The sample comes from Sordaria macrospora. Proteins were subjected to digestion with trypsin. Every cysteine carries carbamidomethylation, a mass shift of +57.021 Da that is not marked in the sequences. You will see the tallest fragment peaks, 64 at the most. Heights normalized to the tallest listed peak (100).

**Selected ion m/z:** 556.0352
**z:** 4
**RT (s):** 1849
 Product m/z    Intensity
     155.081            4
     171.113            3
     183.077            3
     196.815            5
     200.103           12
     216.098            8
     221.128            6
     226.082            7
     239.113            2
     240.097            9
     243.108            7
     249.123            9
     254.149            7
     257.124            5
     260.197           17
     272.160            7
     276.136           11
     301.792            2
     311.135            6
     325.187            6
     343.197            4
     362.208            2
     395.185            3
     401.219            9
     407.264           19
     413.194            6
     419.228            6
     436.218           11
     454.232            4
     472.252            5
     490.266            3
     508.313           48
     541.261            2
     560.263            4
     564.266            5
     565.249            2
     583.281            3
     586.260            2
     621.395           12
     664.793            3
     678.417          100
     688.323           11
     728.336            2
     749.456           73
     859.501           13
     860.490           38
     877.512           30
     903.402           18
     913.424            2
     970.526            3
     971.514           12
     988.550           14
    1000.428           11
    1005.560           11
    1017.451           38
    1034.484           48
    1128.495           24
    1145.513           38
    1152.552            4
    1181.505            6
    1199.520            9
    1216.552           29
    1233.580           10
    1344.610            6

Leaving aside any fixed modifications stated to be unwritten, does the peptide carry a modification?
Yes. Reportable: oxidation on M1.

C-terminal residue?
K, that is, lysine.

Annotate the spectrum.
260.197 is y2 +LK, 407.264 is y3 +F, 508.313 is y4 +T, 621.395 is y5 +I, 678.417 is y6 +G, 749.456 is y7 +A, 877.512 is y8 +Q, 1005.560 is y9 +Q, 276.136 is b2 +M(ox)K, 413.194 is b3 +H, 560.263 is b4 +F, 688.323 is b5 +Q, 903.402 is b7 +SQ, 1017.451 is b8 +N, 1145.513 is b9 +Q, 1216.552 is b10 +A, 1344.610 is b11 +Q, 859.501 is y8-H2O, 860.490 is y8-NH3, 988.550 is y9-NH3, 395.185 is b3-H2O, 1000.428 is b8-NH3, 1128.495 is b9-NH3, 1152.552 is b10-CH4SO, 1199.520 is b10-NH3, 171.113 is internal GI, 200.103 is internal QA, 216.098 is internal QS, 221.128 is internal TF-CO, 243.108 is internal QN, 249.123 is internal TF, 254.149 is internal GIT-H2O, 257.124 is internal QQ, 272.160 is internal GIT, 343.197 is internal AGIT, 362.208 is internal ITF, 419.228 is internal GITF

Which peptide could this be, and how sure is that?
1. M(ox)KHFQSQNQAQQAGITFLK (high, 98%)

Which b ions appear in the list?
b2, b3, b4, b5, b7, b8, b9, b10 and b11.

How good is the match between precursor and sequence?
The error is +0.3 ppm, given a calculated m/z of 556.0350.